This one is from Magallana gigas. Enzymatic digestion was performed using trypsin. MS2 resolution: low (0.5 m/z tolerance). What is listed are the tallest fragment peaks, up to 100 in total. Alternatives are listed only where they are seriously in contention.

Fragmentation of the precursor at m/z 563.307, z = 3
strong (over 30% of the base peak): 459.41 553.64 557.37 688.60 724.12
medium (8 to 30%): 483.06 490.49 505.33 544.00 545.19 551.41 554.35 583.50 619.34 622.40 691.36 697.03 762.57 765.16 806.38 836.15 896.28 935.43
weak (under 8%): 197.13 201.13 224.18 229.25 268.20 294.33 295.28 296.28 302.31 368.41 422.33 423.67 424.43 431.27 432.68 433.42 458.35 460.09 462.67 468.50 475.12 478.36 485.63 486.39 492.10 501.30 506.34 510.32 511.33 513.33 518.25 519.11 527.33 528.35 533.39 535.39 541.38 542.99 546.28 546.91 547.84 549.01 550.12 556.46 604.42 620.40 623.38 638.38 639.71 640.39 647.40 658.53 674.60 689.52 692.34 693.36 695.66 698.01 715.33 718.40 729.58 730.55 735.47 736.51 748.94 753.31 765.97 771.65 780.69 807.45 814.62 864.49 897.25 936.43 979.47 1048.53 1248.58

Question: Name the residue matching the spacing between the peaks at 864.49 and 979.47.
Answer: The two peaks differ by 114.98; this matches aspartate (D), residue mass 115.03.

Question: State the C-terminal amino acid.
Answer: K = lysine.

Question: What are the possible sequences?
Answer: QLAPIWDELAEKFK (confidence 0.99)

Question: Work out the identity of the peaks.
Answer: [(688.60, "y(11)++"), (459.41, "y(11)+++"), (724.12, "y(12)++"), (557.37, "prec-H2O+++"), (483.06, "y(12)+++"), (551.41, "y(4)"), (622.40, "y(5)"), (583.50, "y(9)++"), (505.33, "b(5)-H2O"), (935.43, "b(8)-H2O"), (490.49, "y(8)++"), (762.57, "b(13)-H2O++"), (806.38, "b(7)-H2O"), (691.36, "b(6)-H2O"), (422.33, "y(3)"), (735.47, "y(6)"), (936.43, "b(8)-H2O M+1"), (979.47, "y(8)"), (623.38, "y(5) M+1"), (736.51, "y(6) M+1"), (864.49, "y(7)"), (807.45, "b(7)-H2O M+1"), (294.33, "y(2)"), (224.18, "b(2)-H2O")]

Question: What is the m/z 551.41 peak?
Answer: The signal at m/z 551.41 corresponds to y(4), namely the last 4 residues (EKFK), charge 1+.

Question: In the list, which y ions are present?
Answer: y2, y3, y4, y5, y6, y7, y8, y9, y11 and y12.

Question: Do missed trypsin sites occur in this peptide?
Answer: 1 (after K12).

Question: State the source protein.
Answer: Protein disulfide-isomerase (CGI_10026048, K1Q6X5), residues 397 to 410; the same sequence is also encoded elsewhere (other genes: 6).